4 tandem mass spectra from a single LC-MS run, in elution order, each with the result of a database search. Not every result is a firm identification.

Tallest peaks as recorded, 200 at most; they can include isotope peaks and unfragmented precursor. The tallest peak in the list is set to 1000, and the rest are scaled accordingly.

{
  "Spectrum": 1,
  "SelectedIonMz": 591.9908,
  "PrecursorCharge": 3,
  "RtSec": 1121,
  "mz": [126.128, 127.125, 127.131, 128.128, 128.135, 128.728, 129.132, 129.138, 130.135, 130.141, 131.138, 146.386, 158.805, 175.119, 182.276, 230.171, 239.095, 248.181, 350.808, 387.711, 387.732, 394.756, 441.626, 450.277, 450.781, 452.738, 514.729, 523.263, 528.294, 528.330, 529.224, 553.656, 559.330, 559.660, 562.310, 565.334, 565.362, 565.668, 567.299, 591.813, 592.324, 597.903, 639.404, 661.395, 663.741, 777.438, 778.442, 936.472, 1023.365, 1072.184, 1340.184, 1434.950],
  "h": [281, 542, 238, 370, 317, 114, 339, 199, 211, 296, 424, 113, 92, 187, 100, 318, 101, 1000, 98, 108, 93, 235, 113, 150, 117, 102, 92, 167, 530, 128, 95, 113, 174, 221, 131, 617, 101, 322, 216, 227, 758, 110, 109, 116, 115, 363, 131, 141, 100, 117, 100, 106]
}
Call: no reliable match

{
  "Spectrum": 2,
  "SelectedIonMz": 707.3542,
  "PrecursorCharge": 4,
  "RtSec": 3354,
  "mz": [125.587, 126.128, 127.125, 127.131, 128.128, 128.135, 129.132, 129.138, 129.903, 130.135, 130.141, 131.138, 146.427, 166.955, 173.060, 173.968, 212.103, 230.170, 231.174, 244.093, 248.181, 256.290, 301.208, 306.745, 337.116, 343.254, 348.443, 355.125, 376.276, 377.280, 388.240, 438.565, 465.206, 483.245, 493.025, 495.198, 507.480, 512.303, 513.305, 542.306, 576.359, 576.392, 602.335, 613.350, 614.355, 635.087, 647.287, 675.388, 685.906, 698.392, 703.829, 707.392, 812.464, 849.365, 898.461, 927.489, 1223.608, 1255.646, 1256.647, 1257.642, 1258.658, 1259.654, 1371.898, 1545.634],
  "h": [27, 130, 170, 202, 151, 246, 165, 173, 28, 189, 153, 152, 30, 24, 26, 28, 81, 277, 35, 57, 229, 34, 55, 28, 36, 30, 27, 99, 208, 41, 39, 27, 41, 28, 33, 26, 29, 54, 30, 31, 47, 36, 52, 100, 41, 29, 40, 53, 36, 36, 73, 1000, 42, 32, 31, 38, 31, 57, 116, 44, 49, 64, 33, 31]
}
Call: no confident match

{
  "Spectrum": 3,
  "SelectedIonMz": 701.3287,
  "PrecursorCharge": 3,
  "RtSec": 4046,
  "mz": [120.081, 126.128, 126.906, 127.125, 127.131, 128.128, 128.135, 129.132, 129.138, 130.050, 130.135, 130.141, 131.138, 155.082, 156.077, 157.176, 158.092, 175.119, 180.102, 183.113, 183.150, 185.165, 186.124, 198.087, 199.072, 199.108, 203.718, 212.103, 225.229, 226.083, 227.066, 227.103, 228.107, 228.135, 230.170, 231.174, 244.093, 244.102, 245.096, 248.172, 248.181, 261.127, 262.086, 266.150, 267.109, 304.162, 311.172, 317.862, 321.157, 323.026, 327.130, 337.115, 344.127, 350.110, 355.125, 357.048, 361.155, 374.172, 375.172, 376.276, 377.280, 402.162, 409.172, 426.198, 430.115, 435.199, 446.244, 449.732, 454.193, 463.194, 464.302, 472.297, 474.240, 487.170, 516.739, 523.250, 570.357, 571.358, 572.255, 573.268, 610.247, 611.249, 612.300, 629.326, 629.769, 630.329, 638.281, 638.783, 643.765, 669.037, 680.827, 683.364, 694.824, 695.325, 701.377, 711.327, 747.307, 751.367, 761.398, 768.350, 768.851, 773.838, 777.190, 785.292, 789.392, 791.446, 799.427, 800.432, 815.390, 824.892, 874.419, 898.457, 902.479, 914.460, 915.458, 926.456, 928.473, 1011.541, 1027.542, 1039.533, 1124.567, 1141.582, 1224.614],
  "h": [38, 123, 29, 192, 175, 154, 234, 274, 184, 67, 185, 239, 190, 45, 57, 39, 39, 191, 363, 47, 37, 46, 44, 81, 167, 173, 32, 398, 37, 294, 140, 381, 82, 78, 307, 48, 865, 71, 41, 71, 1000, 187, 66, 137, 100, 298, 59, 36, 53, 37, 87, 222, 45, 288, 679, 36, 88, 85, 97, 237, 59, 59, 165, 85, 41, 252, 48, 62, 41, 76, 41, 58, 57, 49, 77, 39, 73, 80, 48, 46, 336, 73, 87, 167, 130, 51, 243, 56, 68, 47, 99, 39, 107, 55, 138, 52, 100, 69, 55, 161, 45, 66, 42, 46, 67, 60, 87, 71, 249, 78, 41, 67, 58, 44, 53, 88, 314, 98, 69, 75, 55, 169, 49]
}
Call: no reliable match

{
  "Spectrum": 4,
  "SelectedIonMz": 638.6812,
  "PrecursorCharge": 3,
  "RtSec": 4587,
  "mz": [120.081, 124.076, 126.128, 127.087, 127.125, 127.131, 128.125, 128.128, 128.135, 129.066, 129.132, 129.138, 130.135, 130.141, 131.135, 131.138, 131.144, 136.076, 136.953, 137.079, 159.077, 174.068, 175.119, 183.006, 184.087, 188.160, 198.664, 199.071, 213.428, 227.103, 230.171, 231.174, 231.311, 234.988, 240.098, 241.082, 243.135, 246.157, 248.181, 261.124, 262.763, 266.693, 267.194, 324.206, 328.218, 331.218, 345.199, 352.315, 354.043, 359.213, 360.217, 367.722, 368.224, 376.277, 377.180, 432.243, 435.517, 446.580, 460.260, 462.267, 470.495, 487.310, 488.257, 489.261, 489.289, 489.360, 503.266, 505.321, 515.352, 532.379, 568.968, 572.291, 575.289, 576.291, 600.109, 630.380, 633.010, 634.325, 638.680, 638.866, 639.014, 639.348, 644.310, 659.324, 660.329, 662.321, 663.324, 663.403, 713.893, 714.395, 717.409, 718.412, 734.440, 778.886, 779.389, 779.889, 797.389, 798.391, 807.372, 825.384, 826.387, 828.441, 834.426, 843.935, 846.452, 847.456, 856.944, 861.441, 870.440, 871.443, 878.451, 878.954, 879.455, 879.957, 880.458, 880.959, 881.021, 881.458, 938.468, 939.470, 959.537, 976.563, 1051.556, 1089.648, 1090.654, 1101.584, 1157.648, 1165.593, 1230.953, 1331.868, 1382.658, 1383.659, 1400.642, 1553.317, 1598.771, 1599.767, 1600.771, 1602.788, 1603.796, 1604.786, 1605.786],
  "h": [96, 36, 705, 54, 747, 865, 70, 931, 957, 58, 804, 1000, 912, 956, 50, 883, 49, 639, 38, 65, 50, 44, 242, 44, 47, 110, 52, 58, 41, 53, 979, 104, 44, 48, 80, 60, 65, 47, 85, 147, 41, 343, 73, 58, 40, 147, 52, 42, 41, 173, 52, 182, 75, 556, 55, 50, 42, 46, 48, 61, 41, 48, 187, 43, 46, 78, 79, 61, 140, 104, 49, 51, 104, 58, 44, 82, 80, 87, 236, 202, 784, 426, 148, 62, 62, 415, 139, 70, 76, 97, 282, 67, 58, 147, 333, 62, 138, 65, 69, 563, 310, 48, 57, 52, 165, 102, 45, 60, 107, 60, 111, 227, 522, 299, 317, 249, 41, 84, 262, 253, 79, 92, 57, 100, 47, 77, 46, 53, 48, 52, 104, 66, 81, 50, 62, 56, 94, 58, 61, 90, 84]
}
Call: unidentified

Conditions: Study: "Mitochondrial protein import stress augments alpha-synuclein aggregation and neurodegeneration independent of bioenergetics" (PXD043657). Organism of origin: Mus musculus. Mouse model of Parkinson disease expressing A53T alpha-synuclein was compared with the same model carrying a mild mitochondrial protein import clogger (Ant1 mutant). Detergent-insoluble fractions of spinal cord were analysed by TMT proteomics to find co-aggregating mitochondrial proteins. Conditions of this sample: material: spinal cord, Triton X-100 insoluble fraction; extract: 0.5% Triton X-100 insoluble fraction. The protease used was trypsin. Acquisition was done on Orbitrap Fusion Lumos.